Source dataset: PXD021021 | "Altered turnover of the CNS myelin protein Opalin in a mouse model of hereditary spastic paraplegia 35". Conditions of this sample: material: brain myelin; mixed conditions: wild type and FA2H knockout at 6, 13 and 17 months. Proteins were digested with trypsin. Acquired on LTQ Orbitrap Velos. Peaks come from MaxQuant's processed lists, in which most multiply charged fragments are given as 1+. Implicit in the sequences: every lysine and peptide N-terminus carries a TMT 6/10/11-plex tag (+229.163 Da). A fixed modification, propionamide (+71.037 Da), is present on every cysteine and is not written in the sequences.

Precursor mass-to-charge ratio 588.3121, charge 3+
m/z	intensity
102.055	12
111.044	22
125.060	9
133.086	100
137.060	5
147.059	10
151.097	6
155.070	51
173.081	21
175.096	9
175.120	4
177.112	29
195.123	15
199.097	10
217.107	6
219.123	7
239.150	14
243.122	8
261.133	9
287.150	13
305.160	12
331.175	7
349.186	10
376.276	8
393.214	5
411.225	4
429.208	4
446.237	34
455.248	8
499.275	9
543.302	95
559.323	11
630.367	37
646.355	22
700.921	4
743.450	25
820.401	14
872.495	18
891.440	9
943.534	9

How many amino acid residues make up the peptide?
Number of residues: 14.

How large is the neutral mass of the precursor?
M = (m/z − 1.00728) × 3 = 1761.914 Da.

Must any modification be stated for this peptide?
Modifications to report: none.

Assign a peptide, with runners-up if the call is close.
VETALEACSLPSSR 99%

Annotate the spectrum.
102.055 imm. E, 175.096 y3^2, 175.120 y1, 331.175 y3-H2O, 349.186 y3, 429.208 y4-NH3, 446.237 y4, 630.367 b4, 646.355 y6, 743.450 b5, 820.401 y7, 872.495 b6, 891.440 y8, 943.534 b7